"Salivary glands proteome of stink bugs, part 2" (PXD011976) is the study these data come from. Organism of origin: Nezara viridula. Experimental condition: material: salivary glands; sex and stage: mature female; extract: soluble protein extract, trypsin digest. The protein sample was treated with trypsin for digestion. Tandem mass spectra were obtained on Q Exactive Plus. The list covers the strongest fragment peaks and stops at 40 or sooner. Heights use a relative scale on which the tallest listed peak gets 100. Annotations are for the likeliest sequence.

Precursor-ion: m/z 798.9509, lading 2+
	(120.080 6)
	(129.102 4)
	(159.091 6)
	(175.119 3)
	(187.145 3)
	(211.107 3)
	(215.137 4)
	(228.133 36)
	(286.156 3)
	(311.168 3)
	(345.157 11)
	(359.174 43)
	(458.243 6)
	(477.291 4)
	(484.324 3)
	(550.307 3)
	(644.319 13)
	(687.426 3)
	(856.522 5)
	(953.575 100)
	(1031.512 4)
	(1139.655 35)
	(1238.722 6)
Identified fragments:
175.119,y1+
484.324,y4+
856.522,y8+
953.575,y9+
477.291,y9++
1139.655,y10+
1238.722,y11+
228.133,b2+
359.174,b3+
458.243,b4+
644.319,b5+
211.107,b2-NH3+
187.145,internal LT-CO
215.137,internal LT
286.156,internal VW
345.157,internal NMV
159.091,W immonium
Likeliest peptide: INMVWPGLTTPVIR, 0.99
Molecular formula: C74H121N19O18S | Mass error: +0.9 ppm | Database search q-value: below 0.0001 | Source protein: Small ribosomal subunit protein uS5m (NEZAVI_LOCUS85, A0A9P0E532) | Location: 94-107 | Observed mass: 1595.887 Da